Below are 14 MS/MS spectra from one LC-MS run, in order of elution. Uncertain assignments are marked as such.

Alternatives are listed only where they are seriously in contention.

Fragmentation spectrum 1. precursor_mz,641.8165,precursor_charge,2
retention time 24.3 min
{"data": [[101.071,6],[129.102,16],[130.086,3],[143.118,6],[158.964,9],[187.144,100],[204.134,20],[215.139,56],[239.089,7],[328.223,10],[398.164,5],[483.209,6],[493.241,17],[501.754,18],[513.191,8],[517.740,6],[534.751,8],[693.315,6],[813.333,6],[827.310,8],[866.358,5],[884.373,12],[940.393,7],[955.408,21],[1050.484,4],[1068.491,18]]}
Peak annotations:
* 204.134 = y2
* 398.164 = y4
* 513.191 = y5
* 813.333 = y8
* 884.373 = y9
* 955.408 = y10
* 1068.491 = y11
* 534.751 = y11²⁺
* 215.139 = b2
* 328.223 = b3
* 129.102 = y1-H2O
* 130.086 = y1-NH3
* 866.358 = y9-H2O
* 1050.484 = y11-H2O
* 187.144 = a2
Assignment: TLLAAGDKDGDGK and a sodium ion in place of a proton (+21.982 Da), position not fixed by the fragments
How sure: 0.90
Protein: Parvalbumin alpha (Pvalb, P32848) | Protein positions: 85-97

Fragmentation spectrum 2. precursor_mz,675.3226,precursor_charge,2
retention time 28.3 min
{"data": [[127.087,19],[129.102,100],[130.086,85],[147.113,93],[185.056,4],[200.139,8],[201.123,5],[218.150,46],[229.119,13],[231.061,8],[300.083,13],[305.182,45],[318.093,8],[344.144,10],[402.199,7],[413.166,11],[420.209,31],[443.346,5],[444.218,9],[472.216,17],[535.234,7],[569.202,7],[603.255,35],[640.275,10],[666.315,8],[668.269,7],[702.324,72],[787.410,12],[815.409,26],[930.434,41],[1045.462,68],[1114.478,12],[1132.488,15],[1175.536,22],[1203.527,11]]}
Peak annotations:
* 147.113 = y1
* 218.150 = y2
* 305.182 = y3
* 420.209 = y4
* 535.234 = y5
* 472.216 = b3
* 603.255 = b4
* 702.324 = b5
* 815.409 = b6
* 930.434 = b7
* 1045.462 = b8
* 1132.488 = b9
* 1203.527 = b10
* 129.102 = y1-H2O
* 130.086 = y1-NH3
* 200.139 = y2-H2O
* 201.123 = y2-NH3
* 402.199 = y4-H2O
* 1114.478 = b9-H2O
* 444.218 = a3
* 787.410 = a6
* 1175.536 = a10
* 666.315 = precursor-H2O²⁺
* 229.119 = internal LD
* 231.061 = internal DD
* 300.083 = internal DDS-H2O
* 318.093 = internal DDS
* 344.144 = internal LDD
Assignment: [Carbamidomethyl]-REEMVLDDSAK
How sure: 0.65
Next best: other (0.35)

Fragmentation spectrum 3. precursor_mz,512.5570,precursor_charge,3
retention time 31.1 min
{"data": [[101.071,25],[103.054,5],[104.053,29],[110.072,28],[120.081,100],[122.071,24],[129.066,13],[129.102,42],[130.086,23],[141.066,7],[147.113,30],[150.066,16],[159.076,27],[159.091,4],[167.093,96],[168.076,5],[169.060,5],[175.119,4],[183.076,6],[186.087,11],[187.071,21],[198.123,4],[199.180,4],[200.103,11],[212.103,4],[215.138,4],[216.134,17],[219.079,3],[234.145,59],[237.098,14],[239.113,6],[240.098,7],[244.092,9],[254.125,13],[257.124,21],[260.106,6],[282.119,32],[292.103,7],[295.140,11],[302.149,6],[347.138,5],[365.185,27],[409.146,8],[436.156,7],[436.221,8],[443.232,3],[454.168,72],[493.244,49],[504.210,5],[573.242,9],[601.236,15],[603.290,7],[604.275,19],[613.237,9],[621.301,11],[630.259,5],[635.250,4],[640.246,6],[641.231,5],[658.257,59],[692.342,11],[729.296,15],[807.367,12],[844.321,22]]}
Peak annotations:
* 147.113 = y1
* 234.145 = y2
* 365.185 = y3
* 436.221 = y4
* 493.244 = y5
* 621.301 = y6
* 692.342 = y7
* 807.367 = y8
* 282.119 = b2
* 454.168 = b4
* 601.236 = b5
* 658.257 = b6
* 729.296 = b7
* 844.321 = b8
* 129.102 = y1-H2O
* 130.086 = y1-NH3
* 216.134 = y2-H2O
* 603.290 = y6-H2O
* 604.275 = y6-NH3
* 302.149 = y6-H2O²⁺
* 436.156 = b4-H2O
* 640.246 = b6-H2O
* 167.093 = a1
* 254.125 = a2
* 573.242 = a5
* 630.259 = a6
* 129.066 = internal GA
* 159.076 = internal AD-CO
* 186.087 = internal QG
* 187.071 = internal AD
* 200.103 = internal AQ
* 219.079 = internal MS
* 244.092 = internal GAD
* 257.124 = internal AQG
* 260.106 = internal GAM
* 347.138 = internal GAMS
* 101.071 = imm Q
* 104.053 = imm M
* 110.072 = imm H
* 120.081 = imm F
Assignment: [Carbamidomethyl]-HSGDFGADAQGAMSK
How sure: 0.55
Next best: H[Carbamidomethyl]SGDFGADAQGAMSK (0.15); other (0.30)
These differ only in where the modification sits.

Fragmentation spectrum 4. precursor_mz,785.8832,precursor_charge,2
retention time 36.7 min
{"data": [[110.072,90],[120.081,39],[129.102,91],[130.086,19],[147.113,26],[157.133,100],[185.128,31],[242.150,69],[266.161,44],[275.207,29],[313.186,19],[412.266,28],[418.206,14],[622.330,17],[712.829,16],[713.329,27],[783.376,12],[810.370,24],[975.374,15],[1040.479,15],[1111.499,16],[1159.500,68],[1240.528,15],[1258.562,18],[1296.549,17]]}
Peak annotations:
* 147.113 = y1
* 275.207 = y2
* 412.266 = y3
* 783.376 = y6
* 1040.479 = y9
* 1111.499 = y10
* 185.128 = b2
* 242.150 = b3
* 313.186 = b4
* 1159.500 = b12
* 1296.549 = b13
* 712.829 = b14²⁺
* 129.102 = y1-H2O
* 130.086 = y1-NH3
* 157.133 = a2
* 266.161 = internal HK
* 110.072 = imm H
* 120.081 = imm F
* 713.329 = b14²⁺ iso1
Assignment: AIGAFAAADSFDHKK and a sodium ion in place of a proton (+21.982 Da), position not fixed by the fragments
How sure: 0.90
Protein: Parvalbumin alpha (Pvalb, P32848) | Protein positions: 15-29

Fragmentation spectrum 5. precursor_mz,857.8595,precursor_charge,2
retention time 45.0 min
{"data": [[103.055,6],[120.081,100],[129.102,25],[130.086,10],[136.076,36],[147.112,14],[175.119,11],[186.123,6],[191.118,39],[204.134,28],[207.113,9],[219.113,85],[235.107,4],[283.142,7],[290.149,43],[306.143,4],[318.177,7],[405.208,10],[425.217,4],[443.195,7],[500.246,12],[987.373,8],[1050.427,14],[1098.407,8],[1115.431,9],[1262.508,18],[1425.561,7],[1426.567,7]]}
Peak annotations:
* 147.112 = y1
* 204.134 = y2
* 318.177 = y3
* 405.208 = y4
* 987.373 = y9
* 1115.431 = y10
* 1262.508 = y11
* 1425.561 = y12
* 219.113 = b2
* 290.149 = b3
* 1050.427 = b9
* 129.102 = y1-H2O
* 130.086 = y1-NH3
* 186.123 = y2-H2O
* 1098.407 = y10-NH3
* 191.118 = a2
* 207.113 = internal AY-CO
* 235.107 = internal AY
* 306.143 = internal AAY
* 120.081 = imm F
* 136.076 = imm Y
* 1426.567 = y12 iso1
Assignment: FAAYFQQGDMESNGK plus a sodium ion in place of a proton (+21.982 Da), site not determined
How sure: 0.90
Protein: Glucose-6-phosphate isomerase (Gpi, P06745) | Protein positions: 348-362

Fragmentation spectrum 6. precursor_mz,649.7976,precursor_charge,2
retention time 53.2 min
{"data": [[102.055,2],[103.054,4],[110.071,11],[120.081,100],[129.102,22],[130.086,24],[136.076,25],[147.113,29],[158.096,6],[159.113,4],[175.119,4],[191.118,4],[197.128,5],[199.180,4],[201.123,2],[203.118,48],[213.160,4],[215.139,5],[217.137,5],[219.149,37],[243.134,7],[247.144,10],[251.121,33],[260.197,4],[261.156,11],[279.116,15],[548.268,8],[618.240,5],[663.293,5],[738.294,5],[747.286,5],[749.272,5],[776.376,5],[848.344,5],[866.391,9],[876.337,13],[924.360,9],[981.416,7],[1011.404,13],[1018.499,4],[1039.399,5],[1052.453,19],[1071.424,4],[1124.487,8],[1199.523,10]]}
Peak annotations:
* 147.113 = y1
* 260.197 = y2
* 866.391 = y6
* 981.416 = y7
* 1052.453 = y8
* 1199.523 = y9
* 247.144 = b2
* 876.337 = b7
* 1039.399 = b8
* 129.102 = y1-H2O
* 130.086 = y1-NH3
* 219.149 = a2
* 848.344 = a7
* 1011.404 = a8
* 102.055 = imm E
* 120.081 = imm F
* 136.076 = imm Y
Assignment: VFADYEEYIK with a sodium ion in place of a proton (+21.982 Da) (unlocalised)
How sure: 0.90
Protein: Glycogen phosphorylase, muscle form (Pygm, Q9WUB3) | Protein positions: 774-783

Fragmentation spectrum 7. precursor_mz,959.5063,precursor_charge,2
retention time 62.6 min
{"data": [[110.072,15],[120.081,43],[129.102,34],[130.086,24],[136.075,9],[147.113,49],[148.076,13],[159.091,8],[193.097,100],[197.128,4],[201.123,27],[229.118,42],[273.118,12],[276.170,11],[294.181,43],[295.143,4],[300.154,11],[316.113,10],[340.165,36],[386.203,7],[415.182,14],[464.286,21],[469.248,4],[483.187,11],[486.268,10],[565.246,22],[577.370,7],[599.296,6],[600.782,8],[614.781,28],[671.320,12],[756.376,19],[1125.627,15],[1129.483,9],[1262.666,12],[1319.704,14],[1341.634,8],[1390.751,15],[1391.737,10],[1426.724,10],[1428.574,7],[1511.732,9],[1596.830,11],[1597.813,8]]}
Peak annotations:
* 147.113 = y1
* 294.181 = y2
* 464.286 = y4
* 577.370 = y5
* 1125.627 = y10
* 1319.704 = y12
* 1390.751 = y13
* 229.118 = b2
* 300.154 = b3
* 415.182 = b4
* 599.296 = b6
* 1129.483 = b11
* 565.246 = b11²⁺
* 614.781 = b12²⁺
* 1341.634 = b13
* 671.320 = b13²⁺
* 1511.732 = b15
* 756.376 = b15²⁺
* 129.102 = y1-H2O
* 130.086 = y1-NH3
* 276.170 = y2-H2O
* 201.123 = a2
* 316.113 = internal EAD
* 110.072 = imm H
* 120.081 = imm F
Assignment: VEADLAGHGQEVLIGLFK + a sodium ion in place of a proton (+21.982 Da) (site open)
How sure: 0.90
Protein: Myoglobin (Mb, P04247) | Protein positions: 18-35

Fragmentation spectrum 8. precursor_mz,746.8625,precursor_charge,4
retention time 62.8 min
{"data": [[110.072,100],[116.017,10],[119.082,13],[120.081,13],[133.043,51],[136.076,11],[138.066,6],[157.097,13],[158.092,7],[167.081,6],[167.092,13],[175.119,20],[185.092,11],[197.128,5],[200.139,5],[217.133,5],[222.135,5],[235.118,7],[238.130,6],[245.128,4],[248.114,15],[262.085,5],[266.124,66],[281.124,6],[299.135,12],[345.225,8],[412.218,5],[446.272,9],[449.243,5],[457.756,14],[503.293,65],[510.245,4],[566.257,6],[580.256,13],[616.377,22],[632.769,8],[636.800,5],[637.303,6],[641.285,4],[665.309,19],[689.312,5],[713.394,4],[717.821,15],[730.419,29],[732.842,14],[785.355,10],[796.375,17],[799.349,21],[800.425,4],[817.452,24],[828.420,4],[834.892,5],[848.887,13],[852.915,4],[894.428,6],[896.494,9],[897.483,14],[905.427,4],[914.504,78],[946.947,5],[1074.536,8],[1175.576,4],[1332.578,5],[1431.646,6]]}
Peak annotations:
* 175.119 = y1
* 345.225 = y3
* 446.272 = y4
* 503.293 = y5
* 616.377 = y6
* 730.419 = y7
* 817.452 = y8
* 914.504 = y9
* 457.756 = y9²⁺
* 1074.536 = y10
* 1175.576 = y11
* 266.124 = b3
* 510.245 = b5
* 641.285 = b6
* 632.769 = b10²⁺
* 689.312 = b11²⁺
* 717.821 = b12²⁺
* 799.349 = b13²⁺
* 848.887 = b14²⁺
* 566.257 = b14³⁺
* 905.427 = b15²⁺
* 158.092 = y1-NH3
* 713.394 = y7-NH3
* 800.425 = y8-NH3
* 896.494 = y9-H2O
* 897.483 = y9-NH3
* 449.243 = y9-NH3²⁺
* 248.114 = b3-H2O
* 946.947 = b16-H2O²⁺
* 238.130 = a3
* 157.097 = internal PS-CO
* 167.081 = internal PS-H2O
* 185.092 = internal PS
* 217.133 = internal PF-CO
* 235.118 = internal HP
* 245.128 = internal PF
* 262.085 = internal TC[Carbamidomethyl]
* 281.124 = internal PSN-H2O
* 299.135 = internal PSN
* 412.218 = internal PSNL
* 110.072 = imm H
* 120.081 = imm F
* 133.043 = imm C(cam)
* 136.076 = imm Y
Assignment: AGHPFMWNEH[Carbamidomethyl]LGYVLTC[Carbamidomethyl]PSNLGTGLR
How sure: 0.65
Next best: AGHPFMWNE[Carbamidomethyl]HLGYVLTC[Carbamidomethyl]PSNLGTGLR (0.05); other (0.30)
These differ only in where the modification sits.

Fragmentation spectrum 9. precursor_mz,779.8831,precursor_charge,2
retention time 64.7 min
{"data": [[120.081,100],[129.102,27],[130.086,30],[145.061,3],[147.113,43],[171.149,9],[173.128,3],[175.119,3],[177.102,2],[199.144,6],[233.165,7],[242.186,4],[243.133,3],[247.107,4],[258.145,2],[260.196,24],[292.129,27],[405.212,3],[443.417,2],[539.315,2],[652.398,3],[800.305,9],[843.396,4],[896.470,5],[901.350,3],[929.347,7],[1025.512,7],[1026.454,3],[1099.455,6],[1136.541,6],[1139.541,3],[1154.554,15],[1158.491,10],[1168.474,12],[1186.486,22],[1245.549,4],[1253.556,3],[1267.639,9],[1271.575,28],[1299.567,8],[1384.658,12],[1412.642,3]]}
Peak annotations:
* 147.113 = y1
* 260.196 = y2
* 896.470 = y8
* 1025.512 = y9
* 1154.554 = y10
* 1267.639 = y11
* 145.061 = b2
* 292.129 = b3
* 405.212 = b4
* 800.305 = b7
* 929.347 = b8
* 1099.455 = b10
* 1186.486 = b11
* 1299.567 = b12
* 1412.642 = b13
* 129.102 = y1-H2O
* 130.086 = y1-NH3
* 242.186 = y2-H2O
* 1136.541 = y10-H2O
* 1168.474 = b11-H2O
* 901.350 = a8
* 1158.491 = a11
* 1271.575 = a12
* 1384.658 = a13
* 243.133 = internal IE
* 258.145 = internal LGS
* 120.081 = imm F
Assignment: SGFIEEDELGSILK with a sodium ion in place of a proton (+21.982 Da) (unlocalised)
How sure: 0.90
Protein: Parvalbumin alpha (Pvalb, P32848) | Protein positions: 56-69

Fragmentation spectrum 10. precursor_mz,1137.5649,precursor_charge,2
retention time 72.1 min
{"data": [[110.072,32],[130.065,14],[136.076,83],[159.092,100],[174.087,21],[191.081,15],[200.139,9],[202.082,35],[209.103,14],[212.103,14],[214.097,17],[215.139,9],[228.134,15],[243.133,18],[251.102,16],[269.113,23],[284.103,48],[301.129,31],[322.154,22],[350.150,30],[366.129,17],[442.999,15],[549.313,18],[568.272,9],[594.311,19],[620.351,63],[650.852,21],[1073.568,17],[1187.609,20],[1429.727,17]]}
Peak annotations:
* 269.113 = y2
* 549.313 = b5
* 620.351 = b6
* 1073.568 = b10
* 1187.609 = b11
* 594.311 = b11²⁺
* 650.852 = b12²⁺
* 1429.727 = b13
* 251.102 = y2-H2O
* 366.129 = y3-NH3
* 174.087 = internal NS-CO
* 200.139 = internal NL-CO
* 202.082 = internal NS
* 209.103 = internal HA
* 212.103 = internal PN
* 215.139 = internal LE-CO
* 228.134 = internal NL
* 243.133 = internal LE
* 301.129 = internal WN
* 322.154 = internal YW-CO
* 350.150 = internal YW
* 568.272 = internal PNLEN
* 110.072 = imm H
* 136.076 = imm Y
* 159.092 = imm W
Assignment: GIIQHAPNLENIELYWNSY
How sure: 0.90
Share of listed intensity explained: 86% | Backbone bonds with an ion: 7 of 18 | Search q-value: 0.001 | Protein: Protein NDRG2 (Ndrg2, Q9QYG0) | Protein positions: 219-237 | Peptide ends: one end was not made by the enzyme

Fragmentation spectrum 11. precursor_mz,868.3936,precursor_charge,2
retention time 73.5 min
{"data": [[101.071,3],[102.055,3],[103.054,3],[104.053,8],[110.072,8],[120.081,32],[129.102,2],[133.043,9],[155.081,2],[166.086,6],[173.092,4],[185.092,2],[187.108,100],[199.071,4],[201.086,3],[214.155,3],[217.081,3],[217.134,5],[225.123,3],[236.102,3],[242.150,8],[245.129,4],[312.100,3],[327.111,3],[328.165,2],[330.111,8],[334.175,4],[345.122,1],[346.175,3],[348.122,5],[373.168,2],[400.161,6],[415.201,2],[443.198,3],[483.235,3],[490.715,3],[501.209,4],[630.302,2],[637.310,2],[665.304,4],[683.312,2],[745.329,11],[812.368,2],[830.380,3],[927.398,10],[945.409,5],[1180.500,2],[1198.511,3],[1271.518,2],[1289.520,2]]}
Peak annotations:
* 187.108 = y2
* 334.175 = y3
* 201.086 = b2
* 683.312 = b6
* 830.380 = b7
* 945.409 = b8
* 1289.520 = b11
* 665.304 = b6-H2O
* 812.368 = b7-H2O
* 927.398 = b8-H2O
* 1271.518 = b11-H2O
* 102.055 = a1
* 173.092 = a2
* 185.092 = internal PS
* 217.134 = internal PF-CO
* 245.129 = internal PF
* 327.111 = internal PSC[Carbamidomethyl]-H2O
* 328.165 = internal PFT-H2O
* 345.122 = internal PSC[Carbamidomethyl]
* 346.175 = internal PFT
* 400.161 = internal HFD
* 483.235 = internal PFTH
* 501.209 = internal THFD
* 630.302 = internal PFTHF
* 745.329 = internal PFTHFD
* 110.072 = imm H
* 120.081 = imm F
* 133.043 = imm C(cam)
Assignment: EAPFTHFDPSC[Carbamidomethyl]LFPA
How sure: 0.99
Share of listed intensity explained: 75% | Backbone bonds with an ion: 7 of 14 | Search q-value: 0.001 | Protein: Carbonic anhydrase 3 (Ca3, P16015) | Protein positions: 172-186 | Peptide ends: one end was not made by the enzyme

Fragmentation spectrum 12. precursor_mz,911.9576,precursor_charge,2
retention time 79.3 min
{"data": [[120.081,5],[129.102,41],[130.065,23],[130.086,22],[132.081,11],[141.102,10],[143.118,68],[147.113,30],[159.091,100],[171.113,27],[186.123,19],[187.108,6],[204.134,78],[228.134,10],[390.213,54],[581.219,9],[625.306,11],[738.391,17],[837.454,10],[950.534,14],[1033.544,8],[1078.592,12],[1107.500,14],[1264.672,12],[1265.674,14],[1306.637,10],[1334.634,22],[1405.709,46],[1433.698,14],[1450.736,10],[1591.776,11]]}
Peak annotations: -
Assignment: none found

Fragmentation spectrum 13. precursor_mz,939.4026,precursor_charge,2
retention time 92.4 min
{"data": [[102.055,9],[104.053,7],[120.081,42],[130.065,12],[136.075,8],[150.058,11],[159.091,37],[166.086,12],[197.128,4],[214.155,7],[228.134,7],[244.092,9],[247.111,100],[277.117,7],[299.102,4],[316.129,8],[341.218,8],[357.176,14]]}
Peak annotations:
* 150.058 = y1
* 247.111 = y2
* 228.134 = b2
* 357.176 = b3
* 244.092 = internal NE
* 102.055 = imm E
* 104.053 = imm M
* 120.081 = imm F
* 136.075 = imm Y
Assignment: LNEIDFYEAFMEEPM
How sure: 0.75
Next best: other (0.25)

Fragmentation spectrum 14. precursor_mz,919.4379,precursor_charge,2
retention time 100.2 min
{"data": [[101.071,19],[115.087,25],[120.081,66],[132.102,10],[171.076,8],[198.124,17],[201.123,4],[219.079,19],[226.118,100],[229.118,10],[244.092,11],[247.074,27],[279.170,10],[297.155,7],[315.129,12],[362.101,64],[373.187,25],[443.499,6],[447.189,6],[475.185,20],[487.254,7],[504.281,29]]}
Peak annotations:
* 132.102 = y1
* 279.170 = y2
* 504.281 = y4
* 247.074 = b2
* 362.101 = b3
* 475.185 = b4
* 487.254 = y4-NH3
* 219.079 = a2
* 447.189 = a4
* 198.124 = internal PQ-CO
* 201.123 = internal DL-CO
* 226.118 = internal PQ
* 229.118 = internal DL
* 244.092 = internal NE
* 297.155 = internal APQ
* 315.129 = internal NEA
* 373.187 = internal PQF
* 101.071 = imm Q
* 120.081 = imm F
Assignment: DMDLIDVNEAFAPQFL
How sure: 0.90
Share of listed intensity explained: 92% | Backbone bonds with an ion: 6 of 15 | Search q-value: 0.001 | Protein: 3-ketoacyl-CoA thiolase, mitochondrial (Acaa2, Q8BWT1) | Protein positions: 313-328 | Peptide ends: one end was not made by the enzyme

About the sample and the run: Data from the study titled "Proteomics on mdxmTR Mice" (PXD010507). Material from Mus musculus was analysed. Label-free proteomics of skeletal muscle from mdxmTR mice, a Duchenne muscular dystrophy model lacking dystrophin and the telomerase RNA component. Sample conditions: strain: mdxmTR; material: skeletal muscle. Enzymatic digestion was performed using trypsin. The instrument in this experiment was Q Exactive.